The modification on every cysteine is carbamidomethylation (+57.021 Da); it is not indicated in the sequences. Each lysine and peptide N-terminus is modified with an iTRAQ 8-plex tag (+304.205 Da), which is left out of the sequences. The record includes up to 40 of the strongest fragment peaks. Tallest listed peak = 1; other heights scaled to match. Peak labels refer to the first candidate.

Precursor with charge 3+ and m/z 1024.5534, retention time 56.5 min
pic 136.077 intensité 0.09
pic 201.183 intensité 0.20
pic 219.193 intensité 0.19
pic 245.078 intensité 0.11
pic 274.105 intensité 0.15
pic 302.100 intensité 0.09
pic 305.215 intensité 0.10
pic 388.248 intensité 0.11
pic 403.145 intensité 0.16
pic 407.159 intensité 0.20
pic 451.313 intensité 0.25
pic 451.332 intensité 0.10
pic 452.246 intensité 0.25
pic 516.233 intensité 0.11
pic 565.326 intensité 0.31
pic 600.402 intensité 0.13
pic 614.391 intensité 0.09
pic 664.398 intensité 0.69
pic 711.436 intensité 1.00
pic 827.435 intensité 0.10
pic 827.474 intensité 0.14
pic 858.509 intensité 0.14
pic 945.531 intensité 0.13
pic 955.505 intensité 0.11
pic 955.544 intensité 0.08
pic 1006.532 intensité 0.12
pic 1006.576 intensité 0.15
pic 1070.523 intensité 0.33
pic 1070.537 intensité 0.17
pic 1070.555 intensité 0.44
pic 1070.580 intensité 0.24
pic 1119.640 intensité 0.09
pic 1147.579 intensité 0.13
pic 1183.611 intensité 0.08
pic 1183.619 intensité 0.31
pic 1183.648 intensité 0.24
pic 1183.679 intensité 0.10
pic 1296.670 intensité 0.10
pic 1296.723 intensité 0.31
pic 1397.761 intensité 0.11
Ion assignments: y1 451.313 | y2 614.391 | y3 711.436 | y4 858.509 | y5 945.531 | y7 1147.579 | b1 452.246 | b2 565.326 | b3 664.398 | b4 827.474 | b5 955.505 | b6 1070.555 | b7 1183.619 | b8 1296.723 | b9 1397.761 | b3-CH4SO 600.402 | internal DE 245.078 | internal TGD 274.105 | internal TGDE 403.145 | imm Y 136.077
First choice: M(+15.99)LVYQDLLTGDELLSDSFPYK
Est. probability: 0.99
Modified residues: oxidation on M1
Calculated mass: 3070.6034 Da
Error: +11.4 ppm
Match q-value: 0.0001
Observed mass: 3070.638 Da
Residues the ladder does not order: G10-L14, S15-D16

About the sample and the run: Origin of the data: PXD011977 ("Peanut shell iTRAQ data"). Sample from Arachis hypogaea. Experimental condition: run type: fraction series; material: shell; extract: high-pH reversed-phase peptide fraction; itraq channels: mixed treatment conditions. The sample was digested using trypsin. Instrument used: TripleTOF 5600.